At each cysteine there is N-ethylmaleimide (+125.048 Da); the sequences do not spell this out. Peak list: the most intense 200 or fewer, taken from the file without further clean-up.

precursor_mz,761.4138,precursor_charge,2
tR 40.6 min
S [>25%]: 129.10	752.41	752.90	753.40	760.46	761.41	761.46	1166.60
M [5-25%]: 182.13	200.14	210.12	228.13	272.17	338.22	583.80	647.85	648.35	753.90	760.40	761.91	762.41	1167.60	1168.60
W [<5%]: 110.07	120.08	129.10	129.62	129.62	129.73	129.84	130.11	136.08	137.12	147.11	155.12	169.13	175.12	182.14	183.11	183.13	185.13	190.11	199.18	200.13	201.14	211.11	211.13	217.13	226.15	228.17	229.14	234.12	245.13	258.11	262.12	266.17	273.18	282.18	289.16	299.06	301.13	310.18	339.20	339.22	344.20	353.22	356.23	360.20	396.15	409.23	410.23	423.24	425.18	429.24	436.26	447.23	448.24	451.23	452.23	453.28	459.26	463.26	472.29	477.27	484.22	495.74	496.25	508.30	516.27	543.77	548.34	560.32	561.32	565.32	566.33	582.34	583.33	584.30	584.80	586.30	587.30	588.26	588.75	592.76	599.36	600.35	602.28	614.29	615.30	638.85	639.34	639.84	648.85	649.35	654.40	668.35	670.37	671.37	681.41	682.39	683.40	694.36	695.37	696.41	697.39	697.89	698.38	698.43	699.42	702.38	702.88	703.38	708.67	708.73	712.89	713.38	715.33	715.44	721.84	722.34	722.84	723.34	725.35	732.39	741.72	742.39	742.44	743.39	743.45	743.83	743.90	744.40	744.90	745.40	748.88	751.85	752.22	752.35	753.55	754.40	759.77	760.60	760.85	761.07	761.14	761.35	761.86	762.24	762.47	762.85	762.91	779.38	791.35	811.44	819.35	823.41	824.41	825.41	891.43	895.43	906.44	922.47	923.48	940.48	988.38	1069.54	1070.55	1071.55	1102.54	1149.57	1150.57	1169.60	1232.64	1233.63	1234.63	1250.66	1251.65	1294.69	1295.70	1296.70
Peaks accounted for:
y1 175.12
y2 272.17
y3 409.23
y4 508.30
y5 565.32
y6 694.36
y7 823.41
y8 922.47
y9 1069.54
y10 1166.60
y10++ 583.80
y11 1294.69
y11++ 647.85
y12++ 697.39
b2 228.13
b3 356.23
b4 453.28
b5 600.35
b6 699.42
b11 1250.66
y10-NH3 1149.57
y11-H2O++ 638.85
b2-H2O 210.12
b2-NH3 211.11
b3-H2O 338.22
b3-NH3 339.20
b4-NH3 436.26
b5-H2O 582.34
b5-NH3 583.33
b6-H2O 681.41
b6-NH3 682.39
b7-NH3 811.44
b8-NH3 940.48
b11-H2O 1232.64
b11-NH3 1233.63
a2 200.14
p-H2O++ 752.41
p-NH3++ 752.90
p++ 761.41
int PF-CO 217.13
int KP 226.15
int VK 228.17
int PF 245.13
int PFV 344.20
int VKPF 472.29
int PFVEE 602.28
imm. H 110.07
imm. F 120.08
a2 M+1 201.14
b2-H2O M+1 211.13
b2 M+1 229.14
y2 M+1 273.18
b3-H2O M+1 339.22
y3 M+1 410.23
y5 M+1 566.33
y10++ M+1 584.30
y10++ M+2 584.80
y11-H2O++ M+1 639.34
y11-H2O++ M+2 639.84
y11++ M+1 648.35
y11++ M+2 648.85
y11++ M+3 649.35
b6-NH3 M+1 683.40
y6 M+1 695.37
y12++ M+1 697.89
p-NH3++ M+1 753.40
p-NH3++ M+2 753.90
p-NH3++ M+3 754.40
p++ M+1 761.91
p++ M+2 762.41
p++ M+3 762.91
y7 M+1 824.41
y7 M+2 825.41
y8 M+1 923.48
y9 M+1 1070.55
y9 M+2 1071.55
y10-NH3 M+1 1150.57
y10 M+1 1167.60
y10 M+2 1168.60
y10 M+3 1169.60
b11-NH3 M+1 1234.63
y11 M+1 1295.70
y11 M+2 1296.70
Proposed peptide: QVKPFVEEGVHPR
Confidence: firm
PTMs: none | Formula: C69H108N20O19 | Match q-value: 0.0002 | Protein: T-complex protein 1 subunit eta (CCT7, Q9VHL2) | Residues: 106-118

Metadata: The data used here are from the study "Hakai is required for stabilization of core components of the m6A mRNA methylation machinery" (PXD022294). The specimen is from Drosophila melanogaster. Experimental condition: strain: S2R+; material: cells; silac mix: Hakai knockdown (heavy) vs lacZ control knockdown (light), forward. Proteins were digested with trypsin. Spectra were recorded on Q Exactive Plus using HCD fragmentation.